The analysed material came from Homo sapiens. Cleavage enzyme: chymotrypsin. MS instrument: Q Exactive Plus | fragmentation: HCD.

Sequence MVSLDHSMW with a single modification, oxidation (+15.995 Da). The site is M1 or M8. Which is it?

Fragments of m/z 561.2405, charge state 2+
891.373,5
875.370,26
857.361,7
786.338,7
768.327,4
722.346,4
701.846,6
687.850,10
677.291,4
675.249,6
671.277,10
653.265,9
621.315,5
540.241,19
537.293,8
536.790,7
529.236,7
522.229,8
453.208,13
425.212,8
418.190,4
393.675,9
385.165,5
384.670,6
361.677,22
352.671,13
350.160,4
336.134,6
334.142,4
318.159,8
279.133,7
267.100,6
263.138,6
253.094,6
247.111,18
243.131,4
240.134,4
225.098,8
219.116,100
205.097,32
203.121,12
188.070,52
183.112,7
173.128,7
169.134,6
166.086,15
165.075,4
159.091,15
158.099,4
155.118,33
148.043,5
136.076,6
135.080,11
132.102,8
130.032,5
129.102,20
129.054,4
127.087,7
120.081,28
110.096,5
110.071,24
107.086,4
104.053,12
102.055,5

The modified site is M1, giving M(ox)VSLDHSMW. With the modification on M1 there is a fit to b2 at 247.111, b7^2 at 393.675 and y7 at 875.370; with it on M8 there is not.

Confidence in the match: confident, 99%
Fragment ions: imm. M 104.053, imm. H 110.071, imm. W 159.091, b2-64 183.112, y1 205.097, a2 219.116, b2 247.111, b3 334.142, y2 336.134, b6^2 350.160, b7-18^2 384.670, b7^2 393.675, int(SLDH) 453.208, y5 675.249, b7-64 722.346, b7-18 768.327, b7 786.338, y7-18 857.361, y7 875.370